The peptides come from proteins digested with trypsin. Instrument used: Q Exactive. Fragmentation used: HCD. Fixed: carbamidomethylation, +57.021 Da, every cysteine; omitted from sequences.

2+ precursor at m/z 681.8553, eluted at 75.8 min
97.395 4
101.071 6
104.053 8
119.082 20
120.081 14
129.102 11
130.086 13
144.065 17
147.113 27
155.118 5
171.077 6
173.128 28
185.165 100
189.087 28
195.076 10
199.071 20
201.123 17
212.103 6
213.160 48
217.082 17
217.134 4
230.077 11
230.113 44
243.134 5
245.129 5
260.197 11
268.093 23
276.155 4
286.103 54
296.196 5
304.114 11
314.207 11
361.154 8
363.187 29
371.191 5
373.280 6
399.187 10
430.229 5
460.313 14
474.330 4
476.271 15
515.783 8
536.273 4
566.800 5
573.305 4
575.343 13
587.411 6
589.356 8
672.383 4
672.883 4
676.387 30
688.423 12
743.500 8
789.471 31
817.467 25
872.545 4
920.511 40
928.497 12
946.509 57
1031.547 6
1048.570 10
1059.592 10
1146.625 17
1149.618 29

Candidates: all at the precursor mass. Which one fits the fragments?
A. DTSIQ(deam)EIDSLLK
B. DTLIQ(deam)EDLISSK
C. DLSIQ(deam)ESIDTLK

A
The counts of b and y ions that match are 12 for A, 3 for B and 5 for C.

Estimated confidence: 0.99
Peak annotations: 147.113 y1, 260.197 y2, 373.280 y3, 460.313 y4, 575.343 y5, 688.423 y6, 817.467 y7, 946.509 y8, 1059.592 y9, 1146.625 y10, 217.082 b2, 304.114 b3, 129.102 y1-H2O, 130.086 y1-NH3, 928.497 y8-H2O, 199.071 b2-H2O, 286.103 b3-H2O, 399.187 b4-H2O, 189.087 a2, 296.196 internal SLL-H2O, 314.207 internal SLL